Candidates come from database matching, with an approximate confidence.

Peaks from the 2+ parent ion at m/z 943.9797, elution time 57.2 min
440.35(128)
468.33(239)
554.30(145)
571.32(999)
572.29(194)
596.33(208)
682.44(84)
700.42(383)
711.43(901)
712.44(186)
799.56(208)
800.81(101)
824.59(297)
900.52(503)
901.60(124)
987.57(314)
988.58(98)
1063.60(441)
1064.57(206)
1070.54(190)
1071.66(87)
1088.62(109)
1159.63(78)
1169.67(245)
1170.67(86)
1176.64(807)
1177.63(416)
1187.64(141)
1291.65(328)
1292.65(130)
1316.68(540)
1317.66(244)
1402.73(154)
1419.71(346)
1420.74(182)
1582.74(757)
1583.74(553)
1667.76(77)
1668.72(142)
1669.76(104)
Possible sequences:
#1 [+304.2054]-YQDLYTVEPNNAR	secure, 99%
Mods: an iTRAQ 8-plex tag on the N-terminus; Molecular formula: C76[13C]7H127N22[15N]O27; Precursor mass error: -1.5 ppm; Share of listed intensity explained: 83%; Source protein: Voltage-dependent calcium channel subunit alpha-2/delta-1 (Cacna2d1, P54290); Protein positions: 64-76; Order not fixed by the main ion series: P9-R13
Ion assignments:
440.35,a1
468.33,b1
554.30,y5-17
571.32,y5
572.29,y5 iso1
596.33,b2
682.44,y6-18
700.42,y6
711.43,b3
712.44,b3 iso1
799.56,y7
824.59,b4
900.52,y8
901.60,y8 iso1
987.57,b5
988.58,b5 iso1
1063.60,y9
1064.57,y9 iso1
1070.54,b6-18
1071.66,b6-18 iso1
1088.62,b6
1169.67,b7-18
1176.64,y10
1177.63,y10 iso1
1187.64,b7
1291.65,y11
1292.65,y11 iso1
1316.68,b8
1317.66,b8 iso1
1402.73,y12-17
1419.71,y12
1420.74,y12 iso1

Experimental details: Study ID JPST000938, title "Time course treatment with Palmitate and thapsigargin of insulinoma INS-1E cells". The sample derives from Rattus rattus. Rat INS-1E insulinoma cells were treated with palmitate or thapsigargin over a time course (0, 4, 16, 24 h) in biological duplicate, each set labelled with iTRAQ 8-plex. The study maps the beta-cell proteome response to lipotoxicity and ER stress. Conditions of this sample: material: INS-1E insulinoma cells; strain: INS-1E. The protease used was trypsin. MS2 spectra: CID, acquired on LTQ Orbitrap Velos. Fragment masses are of low resolution, good to about 0.5 m/z.